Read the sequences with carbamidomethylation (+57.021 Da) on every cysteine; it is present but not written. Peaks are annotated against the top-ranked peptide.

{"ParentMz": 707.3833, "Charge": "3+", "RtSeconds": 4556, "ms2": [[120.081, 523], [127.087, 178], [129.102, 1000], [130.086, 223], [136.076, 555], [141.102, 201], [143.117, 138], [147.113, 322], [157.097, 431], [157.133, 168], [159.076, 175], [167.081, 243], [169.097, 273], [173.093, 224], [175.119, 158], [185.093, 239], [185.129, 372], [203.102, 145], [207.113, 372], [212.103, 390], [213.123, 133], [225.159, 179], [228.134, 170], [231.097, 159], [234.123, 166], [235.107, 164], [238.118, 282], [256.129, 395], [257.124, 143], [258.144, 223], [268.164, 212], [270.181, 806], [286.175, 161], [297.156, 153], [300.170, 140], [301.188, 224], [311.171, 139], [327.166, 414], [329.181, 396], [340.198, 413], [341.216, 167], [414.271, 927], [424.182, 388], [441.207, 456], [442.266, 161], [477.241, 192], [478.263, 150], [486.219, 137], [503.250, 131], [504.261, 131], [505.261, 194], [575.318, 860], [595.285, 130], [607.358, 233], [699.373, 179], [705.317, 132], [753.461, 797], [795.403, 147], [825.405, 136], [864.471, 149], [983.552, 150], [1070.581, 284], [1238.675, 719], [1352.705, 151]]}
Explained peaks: 147.11 (y1 +K), 414.27 (y4 +PAV), 753.46 (y7 +PNK), 983.55 (y9 +TE), 1070.58 (y10 +S), 1238.68 (y12 +PA), 1352.71 (y13 +N), 157.10 (b2 +GV), 270.18 (b3 +I), 341.22 (b4 +A), 442.27 (b5 +T), 130.09 (y1-17), 129.10 (a2), 238.12 (internal PSA-18), 256.13 (internal PSA), 257.12 (internal AAN), 268.16 (internal PAV), 286.18 (internal IAT), 327.17 (internal PSAA), 340.20 (internal PNK), 441.21 (internal PSAAN), 486.22 (internal PASTE), 607.36 (internal PNKPAV)
Ranked matches:
* GVIATPSAANPASTEPNKPAVK (99%)
Molecular formula: C92H154N26O31
Theoretical neutral mass: 2119.1273 Da
Intensity explained: 49%
Backbone bonds with an ion: 11 of 21
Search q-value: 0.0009
Observed mass: 2119.128 Da

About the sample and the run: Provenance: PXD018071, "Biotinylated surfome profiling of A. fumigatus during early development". The biological material was derived from Aspergillus fumigatus CEA10. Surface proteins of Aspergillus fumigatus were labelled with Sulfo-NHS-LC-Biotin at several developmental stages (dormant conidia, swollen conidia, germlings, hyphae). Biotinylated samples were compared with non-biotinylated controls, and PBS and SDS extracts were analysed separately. The peptides result from digestion with trypsin. Mass spectrometer used: Q Exactive HF.